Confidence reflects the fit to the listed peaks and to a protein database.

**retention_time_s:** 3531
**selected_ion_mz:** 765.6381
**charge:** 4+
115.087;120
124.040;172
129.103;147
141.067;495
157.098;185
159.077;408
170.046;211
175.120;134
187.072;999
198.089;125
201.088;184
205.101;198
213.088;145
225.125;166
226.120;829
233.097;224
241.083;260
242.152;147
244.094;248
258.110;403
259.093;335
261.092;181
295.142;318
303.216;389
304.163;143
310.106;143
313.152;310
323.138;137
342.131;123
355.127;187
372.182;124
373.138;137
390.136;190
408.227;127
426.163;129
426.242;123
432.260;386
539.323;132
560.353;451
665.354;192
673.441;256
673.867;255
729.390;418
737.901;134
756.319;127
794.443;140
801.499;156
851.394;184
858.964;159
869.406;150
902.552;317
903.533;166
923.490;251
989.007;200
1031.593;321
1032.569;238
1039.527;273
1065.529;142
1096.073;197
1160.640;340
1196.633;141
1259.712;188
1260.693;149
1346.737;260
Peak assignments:
mz,ion
303.216,y(2) +RK
432.260,y(3) +E
560.353,y(4) +K
673.441,y(5) +I
801.499,y(6) +Q
902.552,y(7) +T
1031.593,y(8) +E
1160.640,y(9) +E
1259.712,y(10) +V
1346.737,y(11) +S
673.867,y(11)^2
737.901,y(12)^2 +Q
794.443,y(13)^2 +I
858.964,y(14)^2 +E
923.490,y(15)^2 +E
989.007,y(16)^2 +M
1039.527,y(17)^2 +T
1096.073,y(18)^2 +L
187.072,b(2) +GE
244.094,b(3) +G
373.138,b(4) +E
756.319,b(8)
869.406,b(9) +L
129.103,y(1)-H2O
665.354,y(11)-NH3^2
729.390,y(12)-NH3^2
355.127,b(4)-H2O
426.163,b(5)-H2O
851.394,b(9)-H2O
1065.529,b(11)-H2O
159.077,a(2)
201.088,internal EA
205.101,internal TM-CO
226.120,internal PQ
233.097,internal TM
241.083,internal EE-H2O
242.152,internal IQ
258.110,internal GEA
259.093,internal EE
261.092,internal ME
295.142,internal PQS-H2O
313.152,internal PQS
390.136,internal MEE
539.323,internal PQSLL
ID: GEGEAPQSLLTMEEIQSVEETQIKERK (secure, 99%)
Mass error: +3.4 ppm
Intensity explained: 78%
Backbone bonds with an ion: 21 of 26
Observed mass: 3058.523 Da
Residues whose order the peaks leave open: G1-E2, A5-S8, R26-K27

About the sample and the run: Derived from Homo sapiens. Enzyme used for proteolysis: trypsin. Method used for fragmentation: HCD.